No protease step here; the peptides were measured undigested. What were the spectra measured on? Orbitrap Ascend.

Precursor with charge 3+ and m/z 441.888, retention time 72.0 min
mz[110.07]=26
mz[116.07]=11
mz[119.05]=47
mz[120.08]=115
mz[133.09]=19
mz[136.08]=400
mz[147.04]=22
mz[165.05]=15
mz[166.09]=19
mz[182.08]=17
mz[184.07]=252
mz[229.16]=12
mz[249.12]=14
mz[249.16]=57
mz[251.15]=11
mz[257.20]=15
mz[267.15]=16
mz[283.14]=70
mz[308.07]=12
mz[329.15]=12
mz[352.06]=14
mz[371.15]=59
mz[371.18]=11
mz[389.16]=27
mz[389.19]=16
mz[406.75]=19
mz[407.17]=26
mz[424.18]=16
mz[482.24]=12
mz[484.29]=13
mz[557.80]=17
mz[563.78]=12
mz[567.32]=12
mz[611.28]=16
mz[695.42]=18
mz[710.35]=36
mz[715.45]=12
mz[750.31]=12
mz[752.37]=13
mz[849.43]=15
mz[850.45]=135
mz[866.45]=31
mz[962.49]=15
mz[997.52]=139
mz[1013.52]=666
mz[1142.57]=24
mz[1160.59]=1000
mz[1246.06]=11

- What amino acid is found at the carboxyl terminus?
  Tyrosine, written Y.

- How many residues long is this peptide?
  Its length is 10 residues.

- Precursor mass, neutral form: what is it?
  Subtract 1.00728 from the m/z and multiply the result by 3: 1322.642 Da.

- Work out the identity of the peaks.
  y1 +Y = 182.08 | y4 +RGS = 482.24 | y5 +E = 611.28 | y6 +V = 710.35 | y7 +R = 866.45 | y8 +F = 1013.52 | y9 +F = 1160.59 | b9 = 1142.57 | y7-NH3 = 849.43 | a2 = 283.14 | Imm-F = 120.08 | Imm-Y = 136.08

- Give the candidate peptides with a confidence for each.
  YFFRVERGSY [very high]